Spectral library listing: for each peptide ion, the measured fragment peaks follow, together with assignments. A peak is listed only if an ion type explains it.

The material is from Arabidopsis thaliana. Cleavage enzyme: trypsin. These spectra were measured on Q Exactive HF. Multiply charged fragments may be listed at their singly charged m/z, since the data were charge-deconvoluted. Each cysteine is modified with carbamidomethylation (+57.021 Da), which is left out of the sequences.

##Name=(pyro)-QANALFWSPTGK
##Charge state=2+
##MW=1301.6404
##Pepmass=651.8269
ProductMz	Int.	annotation
120.081	59	imm F
129.102	29	y1-H2O
147.113	32	y1
158.093	18	AN-CO internal
183.077	38	b2
186.087	28	AN internal
204.134	88	y2
297.119	852	b3
340.161	222	a4
368.156	999	b4
384.224	68	y4-H2O
402.234	519	y4
453.244	69	a5
471.255	61	y5-H2O
481.240	243	b5
489.266	436	y5
628.309	46	b6
657.336	25	y6-H2O
675.345	330	y6
804.401	24	y7-H2O
814.385	21	b7
822.414	530	y7
935.498	161	y8
1006.532	18	y9
P(correct): 0.99

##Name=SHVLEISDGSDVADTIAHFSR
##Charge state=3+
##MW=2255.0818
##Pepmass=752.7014
ProductMz	Int.	annotation
225.098	993	b2
243.133	116	LE internal
262.150	89	y2
324.166	752	b3
342.201	84	VLE internal
409.218	142	y3
416.226	93	y7++
437.250	216	b4
546.278	345	y4
566.292	350	b5
617.315	546	y5
679.378	272	b6
730.398	185	y6
831.446	324	y7
881.437	90	b8
946.473	482	y8
1017.511	999	y9
1116.583	228	y10
1140.517	450	b11
1231.598	81	y11
1375.663	141	y13
1490.691	143	y14
1577.722	363	y15
1690.804	256	y16
1801.836	112	y17-H2O
1819.850	231	y17
1932.921	479	y18
P(correct): 0.99